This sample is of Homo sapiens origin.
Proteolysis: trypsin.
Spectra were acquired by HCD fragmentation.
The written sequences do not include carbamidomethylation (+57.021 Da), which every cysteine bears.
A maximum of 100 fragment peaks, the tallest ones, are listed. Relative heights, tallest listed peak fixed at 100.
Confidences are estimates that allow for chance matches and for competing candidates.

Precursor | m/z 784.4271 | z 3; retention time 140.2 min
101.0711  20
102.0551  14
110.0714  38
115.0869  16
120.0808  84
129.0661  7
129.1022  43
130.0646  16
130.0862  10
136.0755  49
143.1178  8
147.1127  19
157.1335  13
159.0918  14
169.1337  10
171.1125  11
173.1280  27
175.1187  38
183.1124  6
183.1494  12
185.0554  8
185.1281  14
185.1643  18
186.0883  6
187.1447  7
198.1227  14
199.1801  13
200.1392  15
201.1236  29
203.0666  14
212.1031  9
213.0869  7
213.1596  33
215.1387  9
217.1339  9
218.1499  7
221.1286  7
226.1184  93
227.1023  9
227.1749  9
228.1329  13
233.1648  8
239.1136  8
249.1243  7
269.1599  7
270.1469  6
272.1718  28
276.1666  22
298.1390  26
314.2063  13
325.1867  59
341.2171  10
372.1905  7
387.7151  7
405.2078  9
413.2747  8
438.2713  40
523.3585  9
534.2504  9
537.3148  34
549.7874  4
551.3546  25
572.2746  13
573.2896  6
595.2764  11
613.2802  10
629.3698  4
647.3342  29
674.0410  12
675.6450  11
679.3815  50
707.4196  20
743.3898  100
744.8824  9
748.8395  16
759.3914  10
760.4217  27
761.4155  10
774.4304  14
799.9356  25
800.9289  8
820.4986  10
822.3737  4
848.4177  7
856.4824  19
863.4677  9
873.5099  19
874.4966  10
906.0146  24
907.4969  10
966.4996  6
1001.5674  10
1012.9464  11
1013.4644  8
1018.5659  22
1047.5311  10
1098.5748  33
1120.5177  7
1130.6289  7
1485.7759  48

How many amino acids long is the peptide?
Number of residues: 20.

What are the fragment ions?
immonium Q: 101.0711
immonium E: 102.0551
y1: 175.1187
b2-H2O: 185.0554
b2: 203.0666
y2: 276.1666
b3-H2O: 298.1390
int(PQV): 325.1867
int(QVL): 341.2171
y3: 405.2078
int(IPQV): 438.2713
y4: 534.2504
int(PQVLL): 551.3546
int(PEEEK): 613.2802
y5: 647.3342
y17+++: 679.3815
y12++: 743.3898
y6: 760.4217
y13++: 799.9356
y14++: 856.4824
y7: 873.5099
y15++: 906.0146
y17++: 1018.5659
y9: 1130.6289
y12: 1485.7759

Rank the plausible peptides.
DSIPQVLLPEEEKLIIEETR
Confidence in the match: 0.99